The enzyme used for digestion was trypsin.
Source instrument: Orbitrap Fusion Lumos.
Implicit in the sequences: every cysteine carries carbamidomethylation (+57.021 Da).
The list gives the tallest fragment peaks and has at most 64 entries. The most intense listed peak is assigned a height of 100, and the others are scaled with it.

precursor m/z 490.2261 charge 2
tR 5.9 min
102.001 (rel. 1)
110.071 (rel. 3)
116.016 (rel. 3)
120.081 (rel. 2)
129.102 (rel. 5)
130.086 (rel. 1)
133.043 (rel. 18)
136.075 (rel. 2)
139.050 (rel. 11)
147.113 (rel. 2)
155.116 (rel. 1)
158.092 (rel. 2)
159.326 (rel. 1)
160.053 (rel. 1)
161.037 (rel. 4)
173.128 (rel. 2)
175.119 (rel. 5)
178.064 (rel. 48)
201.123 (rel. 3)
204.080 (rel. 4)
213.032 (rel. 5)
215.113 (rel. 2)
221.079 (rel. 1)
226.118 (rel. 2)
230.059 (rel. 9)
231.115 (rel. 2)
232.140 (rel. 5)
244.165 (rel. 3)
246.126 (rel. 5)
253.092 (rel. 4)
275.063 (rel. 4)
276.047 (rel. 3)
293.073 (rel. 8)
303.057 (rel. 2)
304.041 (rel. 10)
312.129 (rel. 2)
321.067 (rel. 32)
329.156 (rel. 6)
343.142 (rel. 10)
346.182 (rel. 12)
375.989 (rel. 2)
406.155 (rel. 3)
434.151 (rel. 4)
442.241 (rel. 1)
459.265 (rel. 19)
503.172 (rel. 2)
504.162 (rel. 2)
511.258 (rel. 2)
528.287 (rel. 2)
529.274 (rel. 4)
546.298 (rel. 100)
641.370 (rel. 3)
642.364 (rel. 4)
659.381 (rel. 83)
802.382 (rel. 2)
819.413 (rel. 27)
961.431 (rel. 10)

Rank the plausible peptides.
CCISLNGR (confidence 99%)

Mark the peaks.
a(1) at 133.043 | y(1)-NH3 at 158.092 | internal-IS-CO at 173.128 | y(1) at 175.119 | internal-IS at 201.123 | y(2)-NH3 at 215.113 | y(2) at 232.140 | a(2) at 293.073 | b(2)-H2O at 303.057 | b(2) at 321.067 | y(3)-NH3 at 329.156 | y(3) at 346.182 | a(3) at 406.155 | b(3) at 434.151 | y(4)-NH3 at 442.241 | y(4) at 459.265 | b(4)-H2O at 503.172 | y(5)-H2O at 528.287 | y(5)-NH3 at 529.274 | y(5) at 546.298 | y(6)-H2O at 641.370 | y(6) at 659.381 | y(7)-NH3 at 802.382 | y(7) at 819.413

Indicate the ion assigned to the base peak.
Assignment for m/z 546.298: y(5), i.e. the last 5 residues (SLNGR), charge 1+.

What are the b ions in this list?
b2 and b3.

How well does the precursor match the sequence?
Theoretical m/z = 490.2260, thus error = +0.1 ppm.

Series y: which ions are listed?
y1, y2, y3, y4, y5, y6 and y7.